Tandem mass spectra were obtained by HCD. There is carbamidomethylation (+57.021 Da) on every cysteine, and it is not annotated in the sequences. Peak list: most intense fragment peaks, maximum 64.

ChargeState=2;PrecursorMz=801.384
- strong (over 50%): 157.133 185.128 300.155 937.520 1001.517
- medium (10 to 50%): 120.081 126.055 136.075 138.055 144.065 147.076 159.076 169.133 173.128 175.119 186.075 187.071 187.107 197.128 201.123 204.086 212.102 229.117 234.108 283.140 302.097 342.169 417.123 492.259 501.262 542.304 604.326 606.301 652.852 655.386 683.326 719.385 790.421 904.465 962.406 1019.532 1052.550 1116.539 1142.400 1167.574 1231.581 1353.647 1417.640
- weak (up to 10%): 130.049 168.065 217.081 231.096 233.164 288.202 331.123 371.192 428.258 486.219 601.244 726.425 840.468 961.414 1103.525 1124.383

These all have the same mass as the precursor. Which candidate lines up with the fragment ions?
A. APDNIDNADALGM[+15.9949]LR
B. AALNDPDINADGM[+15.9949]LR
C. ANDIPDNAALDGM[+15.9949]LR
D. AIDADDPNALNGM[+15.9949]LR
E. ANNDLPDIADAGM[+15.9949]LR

Best fit: D
Series b and y, matched ions: 3 for A, 3 for B, 3 for C, 17 for D and 3 for E.

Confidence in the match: 0.99
Interpreted peaks: 157.133 a2 | 159.076 int DA-CO | 175.119 y1 | 185.128 b2 | 187.071 int DA | 201.123 int ID-CO | 212.102 int PN | 229.117 int ID | 283.140 int PNA | 288.202 y2 | 300.155 b3 | 302.097 int DAD | 371.192 b4 | 417.123 int DADD | 428.258 y4-CH4SO | 486.219 b5 | 492.259 y4 | 501.262 y9^2 | 542.304 y5-CH4SO | 601.244 b6 | 606.301 y5 | 655.386 y6-CH4SO | 719.385 y6 | 726.425 y7-CH4SO | 790.421 y7 | 840.468 y8-CH4SO | 904.465 y8 | 937.520 y9-CH4SO | 1001.517 y9 | 1052.550 y10-CH4SO | 1116.539 y10 | 1167.574 y11-CH4SO | 1231.581 y11 | 1417.640 y13